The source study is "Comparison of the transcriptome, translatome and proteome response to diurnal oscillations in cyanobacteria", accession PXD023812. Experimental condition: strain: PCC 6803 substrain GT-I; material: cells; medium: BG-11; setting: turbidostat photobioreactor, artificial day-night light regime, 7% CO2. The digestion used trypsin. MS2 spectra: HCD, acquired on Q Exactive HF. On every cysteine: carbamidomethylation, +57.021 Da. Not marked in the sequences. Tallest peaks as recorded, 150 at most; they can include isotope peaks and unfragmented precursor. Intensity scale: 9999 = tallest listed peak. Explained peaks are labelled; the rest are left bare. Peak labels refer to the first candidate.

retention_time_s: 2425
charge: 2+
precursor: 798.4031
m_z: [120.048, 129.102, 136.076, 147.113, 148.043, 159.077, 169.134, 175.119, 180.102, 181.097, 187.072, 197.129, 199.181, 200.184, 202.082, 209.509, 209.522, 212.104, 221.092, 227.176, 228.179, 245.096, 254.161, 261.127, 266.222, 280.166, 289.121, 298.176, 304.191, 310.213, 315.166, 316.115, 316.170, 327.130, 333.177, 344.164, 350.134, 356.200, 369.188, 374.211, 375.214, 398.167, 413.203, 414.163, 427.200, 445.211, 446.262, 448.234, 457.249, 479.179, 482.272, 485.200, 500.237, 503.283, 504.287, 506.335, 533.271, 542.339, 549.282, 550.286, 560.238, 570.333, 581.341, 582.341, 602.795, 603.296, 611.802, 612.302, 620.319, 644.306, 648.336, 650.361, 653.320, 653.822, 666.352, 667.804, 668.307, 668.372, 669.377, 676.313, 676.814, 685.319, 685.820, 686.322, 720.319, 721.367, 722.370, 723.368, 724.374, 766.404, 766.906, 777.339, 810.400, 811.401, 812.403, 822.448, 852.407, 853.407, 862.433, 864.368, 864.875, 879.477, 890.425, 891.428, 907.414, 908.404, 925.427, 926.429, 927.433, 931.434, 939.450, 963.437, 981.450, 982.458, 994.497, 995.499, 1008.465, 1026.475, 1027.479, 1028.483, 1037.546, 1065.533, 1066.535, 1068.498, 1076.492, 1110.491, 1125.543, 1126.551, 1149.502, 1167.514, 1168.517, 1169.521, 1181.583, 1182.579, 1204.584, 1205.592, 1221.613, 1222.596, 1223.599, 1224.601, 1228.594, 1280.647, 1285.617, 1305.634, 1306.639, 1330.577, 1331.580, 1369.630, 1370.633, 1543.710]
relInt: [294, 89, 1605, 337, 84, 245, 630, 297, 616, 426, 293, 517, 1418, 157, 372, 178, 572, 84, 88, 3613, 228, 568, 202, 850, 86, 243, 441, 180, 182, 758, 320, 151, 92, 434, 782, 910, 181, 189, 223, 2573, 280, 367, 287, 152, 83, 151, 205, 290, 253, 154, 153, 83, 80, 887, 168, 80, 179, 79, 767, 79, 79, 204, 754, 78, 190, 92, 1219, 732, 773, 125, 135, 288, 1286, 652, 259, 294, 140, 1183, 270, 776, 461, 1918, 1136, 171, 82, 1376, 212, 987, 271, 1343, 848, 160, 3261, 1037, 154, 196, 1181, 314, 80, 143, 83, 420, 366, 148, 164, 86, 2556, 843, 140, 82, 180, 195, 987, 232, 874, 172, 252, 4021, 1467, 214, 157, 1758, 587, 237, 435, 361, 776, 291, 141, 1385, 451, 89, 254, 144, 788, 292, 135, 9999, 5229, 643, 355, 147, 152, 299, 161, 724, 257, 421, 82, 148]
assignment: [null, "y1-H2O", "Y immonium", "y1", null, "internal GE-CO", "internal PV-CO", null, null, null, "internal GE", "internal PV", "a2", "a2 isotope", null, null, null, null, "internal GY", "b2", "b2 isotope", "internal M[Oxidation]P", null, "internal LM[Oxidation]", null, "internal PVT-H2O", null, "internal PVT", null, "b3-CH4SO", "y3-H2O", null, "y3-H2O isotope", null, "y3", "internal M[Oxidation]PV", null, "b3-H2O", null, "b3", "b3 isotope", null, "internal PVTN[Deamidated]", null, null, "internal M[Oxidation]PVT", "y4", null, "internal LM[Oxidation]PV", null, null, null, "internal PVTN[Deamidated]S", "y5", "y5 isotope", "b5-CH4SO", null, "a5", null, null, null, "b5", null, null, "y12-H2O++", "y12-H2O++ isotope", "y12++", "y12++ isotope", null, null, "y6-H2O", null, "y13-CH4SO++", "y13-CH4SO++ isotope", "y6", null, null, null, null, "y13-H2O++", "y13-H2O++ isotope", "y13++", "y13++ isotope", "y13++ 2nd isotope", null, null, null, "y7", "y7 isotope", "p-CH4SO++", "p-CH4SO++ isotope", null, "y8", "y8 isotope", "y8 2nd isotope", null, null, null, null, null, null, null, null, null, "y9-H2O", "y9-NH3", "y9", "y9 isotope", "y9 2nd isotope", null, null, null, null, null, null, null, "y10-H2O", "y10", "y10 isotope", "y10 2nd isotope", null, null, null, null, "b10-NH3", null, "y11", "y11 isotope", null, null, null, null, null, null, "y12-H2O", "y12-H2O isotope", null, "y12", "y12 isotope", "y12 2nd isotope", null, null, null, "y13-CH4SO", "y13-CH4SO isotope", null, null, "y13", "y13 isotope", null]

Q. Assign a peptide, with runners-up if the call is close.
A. ILM[Oxidation]PVTN[Deamidated]SGYGIGEK, secure, 99%

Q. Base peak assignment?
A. The identity of the m/z 1222.596 peak is y12: the last 12 residues (PVTNSGYGIGEK), charge 1+.

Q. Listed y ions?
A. y1, y3, y4, y5, y6, y7, y8, y9, y10, y11, y12 and y13.